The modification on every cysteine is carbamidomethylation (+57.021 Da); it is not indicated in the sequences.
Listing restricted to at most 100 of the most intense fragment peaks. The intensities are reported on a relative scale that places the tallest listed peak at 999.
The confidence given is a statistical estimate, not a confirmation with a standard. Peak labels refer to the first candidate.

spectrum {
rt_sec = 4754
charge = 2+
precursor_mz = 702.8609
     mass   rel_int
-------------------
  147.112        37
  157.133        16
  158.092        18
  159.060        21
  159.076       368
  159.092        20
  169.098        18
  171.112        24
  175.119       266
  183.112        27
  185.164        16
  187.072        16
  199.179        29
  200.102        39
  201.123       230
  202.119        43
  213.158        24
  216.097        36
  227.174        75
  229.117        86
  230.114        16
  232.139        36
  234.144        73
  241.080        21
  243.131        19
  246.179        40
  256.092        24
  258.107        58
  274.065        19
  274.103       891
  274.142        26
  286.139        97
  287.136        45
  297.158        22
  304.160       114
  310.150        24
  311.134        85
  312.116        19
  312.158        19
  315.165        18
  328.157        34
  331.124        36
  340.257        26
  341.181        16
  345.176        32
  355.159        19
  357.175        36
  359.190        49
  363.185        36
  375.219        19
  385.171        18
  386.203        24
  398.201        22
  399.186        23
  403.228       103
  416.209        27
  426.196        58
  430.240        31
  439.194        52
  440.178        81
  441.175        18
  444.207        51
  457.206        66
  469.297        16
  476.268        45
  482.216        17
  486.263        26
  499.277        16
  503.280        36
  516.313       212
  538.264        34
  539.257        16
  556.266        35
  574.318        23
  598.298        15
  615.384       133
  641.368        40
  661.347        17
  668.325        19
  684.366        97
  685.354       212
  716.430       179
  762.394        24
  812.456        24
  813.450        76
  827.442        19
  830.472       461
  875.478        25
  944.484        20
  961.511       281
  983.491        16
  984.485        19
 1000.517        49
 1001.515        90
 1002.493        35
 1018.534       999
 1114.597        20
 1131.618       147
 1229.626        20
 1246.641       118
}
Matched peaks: 175.12: y1, 304.16: y2, 403.23: y3, 516.31: y4, 615.38: y5, 716.43: y6, 830.47: y7, 961.51: y8, 1018.53: y9, 1131.62: y10, 1246.64: y11, 159.08: b2, 274.10: b3, 444.21: b5, 1002.49: b10, 158.09: y1-NH3, 287.14: y2-NH3, 386.20: y3-NH3, 812.46: y7-H2O, 813.45: y7-NH3, 944.48: y8-NH3, 1000.52: y9-H2O, 1001.52: y9-NH3, 1114.60: y10-NH3, 1229.63: y11-NH3, 256.09: b3-H2O, 426.20: b5-H2O, 984.49: b10-H2O, 171.11: LG internal, 183.11: TV-H2O internal, 185.16: VL-CO internal, 187.07: AD internal, 201.12: TV internal, 213.16: VL internal, 216.10: NT internal, 229.12: DL internal, 286.14: DLG internal, 315.17: NTV internal, 357.18: ADLG internal
Best hit: SADLGMNTVLVER
Confidence in the match: confident, 99%
Formula: C58H101N17O21S | Calculated monoisotopic mass: 1403.7079 Da | Matched intensity: 72% | Backbone bonds with an ion: 11 of 12 | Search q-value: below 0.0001 | From protein: Dihydrolipoyl dehydrogenase (lpdA, Q1LP41) | Location: 137-149 | Residues whose order the peaks leave open: S1-A2

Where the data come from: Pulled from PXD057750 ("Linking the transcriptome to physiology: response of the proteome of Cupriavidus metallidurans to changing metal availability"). Species: Cupriavidus metallidurans CH34. The sample: medium: Tris-buffered mineral salt medium with sodium gluconate. The proteins underwent trypsin digestion. The fragmentation method was HCD, and the measurements were made on Orbitrap Exploris 480.